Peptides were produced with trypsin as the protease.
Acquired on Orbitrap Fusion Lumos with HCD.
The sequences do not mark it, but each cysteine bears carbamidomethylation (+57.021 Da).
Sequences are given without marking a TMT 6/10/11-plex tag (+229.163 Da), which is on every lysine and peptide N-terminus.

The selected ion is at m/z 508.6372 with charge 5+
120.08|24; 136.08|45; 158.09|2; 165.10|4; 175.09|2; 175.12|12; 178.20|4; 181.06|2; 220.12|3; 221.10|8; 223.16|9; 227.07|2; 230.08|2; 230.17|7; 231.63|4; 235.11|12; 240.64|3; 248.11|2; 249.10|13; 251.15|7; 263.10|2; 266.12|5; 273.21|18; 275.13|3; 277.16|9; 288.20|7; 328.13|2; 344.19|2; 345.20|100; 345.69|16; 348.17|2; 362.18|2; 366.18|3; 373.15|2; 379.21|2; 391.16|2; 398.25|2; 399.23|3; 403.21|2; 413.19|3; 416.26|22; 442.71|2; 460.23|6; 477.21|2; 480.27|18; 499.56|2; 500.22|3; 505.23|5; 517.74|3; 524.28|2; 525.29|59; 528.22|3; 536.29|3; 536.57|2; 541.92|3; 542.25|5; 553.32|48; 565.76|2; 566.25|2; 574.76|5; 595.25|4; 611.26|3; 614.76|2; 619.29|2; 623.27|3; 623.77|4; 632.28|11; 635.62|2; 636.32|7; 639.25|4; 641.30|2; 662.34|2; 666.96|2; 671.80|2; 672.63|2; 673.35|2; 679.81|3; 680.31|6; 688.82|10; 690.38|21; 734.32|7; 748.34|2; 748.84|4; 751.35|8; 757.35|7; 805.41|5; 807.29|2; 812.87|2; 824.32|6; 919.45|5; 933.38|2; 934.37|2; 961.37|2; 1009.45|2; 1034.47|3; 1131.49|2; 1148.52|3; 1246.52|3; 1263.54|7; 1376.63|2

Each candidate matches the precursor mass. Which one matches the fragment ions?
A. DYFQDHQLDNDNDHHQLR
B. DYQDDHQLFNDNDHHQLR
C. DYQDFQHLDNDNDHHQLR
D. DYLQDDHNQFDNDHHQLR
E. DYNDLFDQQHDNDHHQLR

C fits best. Matched b and y ions by option: 20 for A, 20 for B, 24 for C, 15 for D and 14 for E.

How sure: 99%
Assignments: imm(F) = 120.08 | imm(Y) = 136.08 | y1-NH3 = 158.09 | y1 = 175.12 | int. HL-CO = 223.16 | int. DN = 230.08 | cleaved tag = 230.17 | int. DF-CO = 235.11 | int. HL = 251.15 | int. DF = 263.10 | int. QH = 266.12 | int. HH = 275.13 | y4 2+ = 277.16 | y2 = 288.20 | b1 = 345.20 | y5 2+ = 345.69 | int. HLD = 366.18 | int. QHL = 379.21 | int. QDF = 391.16 | y3-H2O = 398.25 | y3-NH3 = 399.23 | y6 2+ = 403.21 | int. FQH = 413.19 | y3 = 416.26 | y7 2+ = 460.23 | a2 = 480.27 | y12 3+ = 505.23 | y8 2+ = 517.74 | int. DFQH = 528.22 | y4-NH3 = 536.29 | y4 = 553.32 | y9-H2O 2+ = 565.76 | y9-NH3 2+ = 566.25 | y9 2+ = 574.76 | b3-NH3 = 619.29 | y10-H2O 2+ = 623.27 | y10-NH3 2+ = 623.77 | y10 2+ = 632.28 | b3 = 636.32 | y5-NH3 = 673.35 | y11-H2O 2+ = 679.81 | y11-NH3 2+ = 680.31 | y11 2+ = 688.82 | y5 = 690.38 | b4-NH3 = 734.32 | y12-H2O 2+ = 748.34 | y12-NH3 2+ = 748.84 | b4 = 751.35 | y12 2+ = 757.35 | y6 = 805.41 | y13-NH3 2+ = 812.87 | y7 = 919.45 | b6-NH3 = 1009.45 | y8 = 1034.47 | y9-NH3 = 1131.49 | y9 = 1148.52 | y10-NH3 = 1246.52 | y10 = 1263.54 | y11 = 1376.63